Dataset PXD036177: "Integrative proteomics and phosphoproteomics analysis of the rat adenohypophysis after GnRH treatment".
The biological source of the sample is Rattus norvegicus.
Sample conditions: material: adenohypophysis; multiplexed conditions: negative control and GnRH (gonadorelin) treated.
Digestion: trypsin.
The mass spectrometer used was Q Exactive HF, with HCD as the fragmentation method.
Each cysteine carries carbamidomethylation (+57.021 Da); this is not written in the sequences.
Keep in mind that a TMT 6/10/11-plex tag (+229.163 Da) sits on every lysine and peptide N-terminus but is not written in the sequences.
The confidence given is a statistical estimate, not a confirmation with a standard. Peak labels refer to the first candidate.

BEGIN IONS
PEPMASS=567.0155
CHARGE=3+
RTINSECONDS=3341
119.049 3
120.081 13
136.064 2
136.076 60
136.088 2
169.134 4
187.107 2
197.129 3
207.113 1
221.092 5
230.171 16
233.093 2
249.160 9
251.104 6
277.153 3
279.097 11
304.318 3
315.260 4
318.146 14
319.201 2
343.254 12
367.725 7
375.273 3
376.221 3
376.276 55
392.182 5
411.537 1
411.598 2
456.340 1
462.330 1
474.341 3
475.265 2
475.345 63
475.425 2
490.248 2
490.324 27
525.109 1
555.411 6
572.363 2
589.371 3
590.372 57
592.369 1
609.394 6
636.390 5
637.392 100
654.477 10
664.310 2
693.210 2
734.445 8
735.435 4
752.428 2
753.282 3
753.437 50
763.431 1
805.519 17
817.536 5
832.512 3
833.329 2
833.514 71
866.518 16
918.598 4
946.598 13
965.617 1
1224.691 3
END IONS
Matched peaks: 637.39: b3, 833.51: b5, 475.35: y2, 136.08: immonium Y, 590.37: y3, 376.28: y1, 753.44: y4, 490.32: b2, 805.52: a5, 866.52: y5, 230.17: whole tag, 946.60: b6, 120.08: immonium F, 343.25: b1, 279.10: int(YD), 249.16: int(IY-CO), 734.45: b4, 609.39: a3, 251.10: int(YD-CO), 392.18: int(IYD), 169.13: int(PV-CO), 315.26: a1, 918.60: a6, 197.13: int(PV), 376.22: int(VIY), 1224.69: b8, 277.15: int(IY), 572.36: y3-H2O, 462.33: a2
First choice: LFFPVIYDVK, probability 0.99
Molecular formula: C80[13C]8H133N13[15N]2O18 | Precursor mass error: +5.0 ppm | Protein: poly(A)-specific ribonuclease (Cnot7, A0ABZ3NNN6) | Precursor neutral mass: 1698.025 Da | Order taken from the database: none